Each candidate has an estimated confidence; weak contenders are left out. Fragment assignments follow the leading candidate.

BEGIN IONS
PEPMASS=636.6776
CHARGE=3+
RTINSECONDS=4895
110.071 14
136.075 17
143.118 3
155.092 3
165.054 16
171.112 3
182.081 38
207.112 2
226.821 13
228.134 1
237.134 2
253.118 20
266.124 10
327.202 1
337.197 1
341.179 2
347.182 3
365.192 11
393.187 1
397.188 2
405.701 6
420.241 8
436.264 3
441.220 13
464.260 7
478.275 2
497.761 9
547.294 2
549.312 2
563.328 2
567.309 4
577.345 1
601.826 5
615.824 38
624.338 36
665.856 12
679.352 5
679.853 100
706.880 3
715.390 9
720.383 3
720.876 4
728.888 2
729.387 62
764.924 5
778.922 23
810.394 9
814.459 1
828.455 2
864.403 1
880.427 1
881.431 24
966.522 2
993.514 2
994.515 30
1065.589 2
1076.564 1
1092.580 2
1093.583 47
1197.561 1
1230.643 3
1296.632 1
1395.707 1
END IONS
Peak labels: y1 +Y = 182.081 | y2 +A = 253.118 | b1 +[TMTpro]-D = 420.241 | b2 +F = 567.309 | b4 +NE = 810.394 | b5 +A = 881.431 | b6 +L = 994.515 | b7 +V = 1093.583 | b8 +H = 1230.643 | b8^2 = 615.824 | b9^2 +Q = 679.853 | b10^2 +V = 729.387 | b11^2 +V = 778.922 | b12^2 +V = 828.455 | b5-NH3 = 864.403 | b7-NH3 = 1076.564 | b10-H2O^2 = 720.383 | b10-NH3^2 = 720.876 | a6 = 966.522 | a7 = 1065.589 | int(VA-CO) = 143.118 | int(VA) = 171.112 | int(QV) = 228.134 | int(VH) = 237.134 | int(HQ) = 266.124 | int(QVV) = 327.202 | int(VHQ) = 365.192 | int(VHQV) = 464.260 | int(LVHQ) = 478.275 | imm. H = 110.071 | imm. Y = 136.075
Putative peptide: [TMTpro]-DFNEALVHQVVVAY
Estimated confidence: 0.99
Elemental formula: C82[13C]7H135N19[15N]2O25; Share of listed intensity explained: 74%; Backbone bonds with an ion: 12 of 13; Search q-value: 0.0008; Peptide ends: one end was not made by the enzyme; Order taken from the database: N3-E4

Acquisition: enzyme=trypsin. The measurements were made on Orbitrap Fusion Lumos.